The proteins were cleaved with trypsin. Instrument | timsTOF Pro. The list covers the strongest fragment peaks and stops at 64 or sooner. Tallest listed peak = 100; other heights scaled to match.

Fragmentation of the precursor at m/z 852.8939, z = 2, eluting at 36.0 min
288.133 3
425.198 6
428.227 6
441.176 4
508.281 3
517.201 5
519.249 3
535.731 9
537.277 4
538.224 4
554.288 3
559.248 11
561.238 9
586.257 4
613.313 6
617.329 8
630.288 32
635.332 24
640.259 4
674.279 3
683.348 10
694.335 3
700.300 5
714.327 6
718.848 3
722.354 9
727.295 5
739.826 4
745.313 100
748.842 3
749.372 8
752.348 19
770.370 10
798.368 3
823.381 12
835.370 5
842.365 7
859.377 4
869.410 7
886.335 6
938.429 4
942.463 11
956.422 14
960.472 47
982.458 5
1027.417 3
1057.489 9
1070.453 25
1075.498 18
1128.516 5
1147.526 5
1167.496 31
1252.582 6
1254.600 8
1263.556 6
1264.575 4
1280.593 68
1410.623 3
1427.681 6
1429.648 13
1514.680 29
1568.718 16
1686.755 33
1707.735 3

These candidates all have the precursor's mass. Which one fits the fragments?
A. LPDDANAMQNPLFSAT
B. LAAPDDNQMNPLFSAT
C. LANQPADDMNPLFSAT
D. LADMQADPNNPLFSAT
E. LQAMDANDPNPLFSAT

Option D. Matching b and y ions: 10 for A, 9 for B, 9 for C, 15 for D and 13 for E.

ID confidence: very high
Explained peaks: y4+ 425.20, b5+ 559.25, y6-H2O+ 617.33, b6+ 630.29, y6+ 635.33, int(PNNPLF) 683.35, b7-H2O+ 727.30, b7+ 745.31, y7+ 749.37, b8+ 842.37, y9-H2O+ 942.46, b9+ 956.42, y9+ 960.47, y10-H2O+ 1057.49, b10+ 1070.45, y10+ 1075.50, y11-H2O+ 1128.52, b11+ 1167.50, a12+ 1252.58, b12-NH3+ 1263.56, b12+ 1280.59, b13-NH3+ 1410.62, b13+ 1427.68, b14+ 1514.68, b15-NH3+ 1568.72